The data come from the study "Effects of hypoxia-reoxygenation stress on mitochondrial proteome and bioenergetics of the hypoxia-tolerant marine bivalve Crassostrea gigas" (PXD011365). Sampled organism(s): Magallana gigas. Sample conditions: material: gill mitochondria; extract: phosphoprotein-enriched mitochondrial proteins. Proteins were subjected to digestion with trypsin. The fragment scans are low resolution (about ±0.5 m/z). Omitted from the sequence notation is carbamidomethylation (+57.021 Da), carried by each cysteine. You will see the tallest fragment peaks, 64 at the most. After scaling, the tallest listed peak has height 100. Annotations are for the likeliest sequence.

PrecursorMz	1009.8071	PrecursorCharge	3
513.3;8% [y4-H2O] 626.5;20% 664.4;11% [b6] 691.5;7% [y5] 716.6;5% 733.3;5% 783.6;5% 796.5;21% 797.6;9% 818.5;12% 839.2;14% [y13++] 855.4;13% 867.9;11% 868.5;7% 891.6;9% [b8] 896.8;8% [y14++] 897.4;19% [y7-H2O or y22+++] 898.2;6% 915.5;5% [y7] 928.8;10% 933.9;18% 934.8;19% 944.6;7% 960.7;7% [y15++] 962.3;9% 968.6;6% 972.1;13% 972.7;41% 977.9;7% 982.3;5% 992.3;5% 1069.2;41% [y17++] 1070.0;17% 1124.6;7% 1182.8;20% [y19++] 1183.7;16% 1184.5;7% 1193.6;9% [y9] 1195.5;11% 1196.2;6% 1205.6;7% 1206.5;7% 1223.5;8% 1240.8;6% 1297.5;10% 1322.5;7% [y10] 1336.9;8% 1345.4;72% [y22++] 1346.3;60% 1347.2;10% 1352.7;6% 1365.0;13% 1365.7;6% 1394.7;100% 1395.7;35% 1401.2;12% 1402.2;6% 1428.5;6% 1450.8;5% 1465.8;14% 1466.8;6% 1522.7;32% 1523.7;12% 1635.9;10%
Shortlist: {"IPQPLDNIGCQDLLQEDYSHCGWLR": 0.90}
PTMs: only the fixed ones | Precursor error: -0.7 ppm | Backbone bonds with an ion: 10 of 24 | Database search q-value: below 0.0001 | Neutral mass: 3026.399 Da